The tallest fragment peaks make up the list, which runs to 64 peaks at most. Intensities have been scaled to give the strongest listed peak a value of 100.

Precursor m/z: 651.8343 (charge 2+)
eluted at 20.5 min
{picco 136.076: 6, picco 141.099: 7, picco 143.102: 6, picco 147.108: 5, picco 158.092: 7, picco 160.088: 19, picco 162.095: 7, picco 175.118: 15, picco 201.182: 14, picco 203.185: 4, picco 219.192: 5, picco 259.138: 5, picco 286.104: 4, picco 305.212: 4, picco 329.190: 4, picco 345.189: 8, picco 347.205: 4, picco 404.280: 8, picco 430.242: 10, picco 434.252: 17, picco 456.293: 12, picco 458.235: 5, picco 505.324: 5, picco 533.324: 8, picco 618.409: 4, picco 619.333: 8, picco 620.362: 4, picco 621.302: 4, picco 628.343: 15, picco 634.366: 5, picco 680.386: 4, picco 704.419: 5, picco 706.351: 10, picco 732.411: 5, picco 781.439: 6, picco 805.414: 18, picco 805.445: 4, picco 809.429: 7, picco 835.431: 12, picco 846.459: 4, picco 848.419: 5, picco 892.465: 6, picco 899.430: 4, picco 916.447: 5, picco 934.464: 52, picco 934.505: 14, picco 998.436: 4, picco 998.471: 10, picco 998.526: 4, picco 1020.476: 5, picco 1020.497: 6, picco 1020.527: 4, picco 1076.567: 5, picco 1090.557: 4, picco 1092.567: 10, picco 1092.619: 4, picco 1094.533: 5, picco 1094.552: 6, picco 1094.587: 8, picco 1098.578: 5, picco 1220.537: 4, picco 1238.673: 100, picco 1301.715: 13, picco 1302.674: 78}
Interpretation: [+304.2054]-EVFEM[+15.9949]ATR
Confidence: 0.90
Chemical formula: C49[13C]7H91N14[15N]O18S; Calculated monoisotopic mass: 1301.6592 Da; Precursor error: -4.0 ppm; Explained intensity: 18%; Bonds covered: 6 of 7; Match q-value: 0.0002
Peak identities:
{picco 136.076: 6 (unknown), picco 141.099: 7 (unknown), picco 143.102: 6 (unknown), picco 147.108: 5 (unknown), picco 158.092: 7 (y1-NH3), picco 160.088: 19 (unknown), picco 162.095: 7 (unknown), picco 175.118: 15 (y1), picco 201.182: 14 (unknown), picco 203.185: 4 (unknown), picco 219.192: 5 (unknown), picco 259.138: 5 (y2-NH3), picco 286.104: 4 (unknown), picco 305.212: 4 (cleaved tag), picco 329.190: 4 (y3-H2O), picco 345.189: 8 (unknown), picco 347.205: 4 (y3), picco 404.280: 8 (unknown), picco 430.242: 10 (unknown), picco 434.252: 17 (b1), picco 456.293: 12 (unknown), picco 458.235: 5 (unknown), picco 505.324: 5 (a2), picco 533.324: 8 (b2), picco 618.409: 4 (unknown), picco 619.333: 8 (unknown), picco 620.362: 4 (unknown), picco 621.302: 4 (unknown), picco 628.343: 15 (unknown), picco 634.366: 5 (unknown), picco 680.386: 4 (b3), picco 704.419: 5 (unknown), picco 706.351: 10 (y6-CH4SO), picco 732.411: 5 (unknown), picco 781.439: 6 (a4), picco 805.414: 18 (y7-CH4SO), picco 805.445: 4 (unknown), picco 809.429: 7 (b4), picco 835.431: 12 (unknown), picco 846.459: 4 (unknown), picco 848.419: 5 (unknown), picco 892.465: 6 (b5-CH4SO), picco 899.430: 4 (unknown), picco 916.447: 5 (unknown), picco 934.464: 52 (unknown), picco 934.505: 14 (unknown), picco 998.436: 4 (unknown), picco 998.471: 10 (unknown), picco 998.526: 4 (unknown), picco 1020.476: 5 (unknown), picco 1020.497: 6 (unknown), picco 1020.527: 4 (unknown), picco 1076.567: 5 (unknown), picco 1090.557: 4 (unknown), picco 1092.567: 10 (unknown), picco 1092.619: 4 (unknown), picco 1094.533: 5 (unknown), picco 1094.552: 6 (unknown), picco 1094.587: 8 (unknown), picco 1098.578: 5 (unknown), picco 1220.537: 4 (unknown), picco 1238.673: 100 (unknown), picco 1301.715: 13 (unknown), picco 1302.674: 78 (unknown)}

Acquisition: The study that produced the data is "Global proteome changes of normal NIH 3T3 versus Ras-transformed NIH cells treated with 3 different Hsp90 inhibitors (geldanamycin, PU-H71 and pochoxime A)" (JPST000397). Source species: Mus musculus. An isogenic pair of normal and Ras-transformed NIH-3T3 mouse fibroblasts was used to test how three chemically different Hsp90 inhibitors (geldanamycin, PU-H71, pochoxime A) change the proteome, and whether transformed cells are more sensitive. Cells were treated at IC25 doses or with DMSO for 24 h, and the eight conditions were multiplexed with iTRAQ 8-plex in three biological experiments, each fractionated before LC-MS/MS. Conditions of this sample: material: cultured fibroblast cells; time: 24 h treatment; medium: DMEM with 10% fetal bovine serum; mixed in run: normal NIH-3T3 and Ras-transformed NIH-3T3 cells treated with vehicle (DMSO), geldanamycin, PU-H71 or pochoxime A. Enzymatic digestion was performed using trypsin. MS instrument: TripleTOF 5600.